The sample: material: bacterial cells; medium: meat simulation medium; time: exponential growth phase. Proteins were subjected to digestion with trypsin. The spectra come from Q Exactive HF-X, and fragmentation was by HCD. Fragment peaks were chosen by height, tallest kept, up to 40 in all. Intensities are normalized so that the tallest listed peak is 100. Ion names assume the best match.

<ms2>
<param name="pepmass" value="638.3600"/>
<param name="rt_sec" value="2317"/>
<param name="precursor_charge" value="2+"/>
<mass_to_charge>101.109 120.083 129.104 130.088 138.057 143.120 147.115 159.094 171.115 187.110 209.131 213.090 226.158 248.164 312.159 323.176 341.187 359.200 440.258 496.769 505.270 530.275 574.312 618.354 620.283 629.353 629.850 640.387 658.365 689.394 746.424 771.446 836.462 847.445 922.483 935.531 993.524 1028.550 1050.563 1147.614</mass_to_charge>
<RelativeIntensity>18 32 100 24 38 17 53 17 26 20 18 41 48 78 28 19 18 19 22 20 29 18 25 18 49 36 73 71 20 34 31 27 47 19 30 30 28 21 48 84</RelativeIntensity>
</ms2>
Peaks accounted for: {"129.104": "y1-H2O", "1147.614": "y10", "248.164": "y2", "629.850": "prec-NH3++", "147.115": "y1", "226.158": "b2", "1050.563": "y9", "836.462": "y7", "213.090": "internal PD", "629.353": "prec-H2O++", "689.394": "y6", "120.083": "imm F", "935.531": "y8", "505.270": "y4", "312.159": "internal PDV", "771.446": "b7", "574.312": "y10++", "130.088": "y1-NH3", "440.258": "b4", "1028.550": "b9", "658.365": "b6", "323.176": "b3-H2O", "359.200": "y3-H2O", "618.354": "y5", "209.131": "b2-NH3", "101.109": "a1", "341.187": "b3"}
Potential peptides:
1) KPDVFAIQETK, probability 99%
Modifications: none | Elemental formula: C58H94N14O18 | Error: +14.4 ppm | Bond coverage: 9 of 10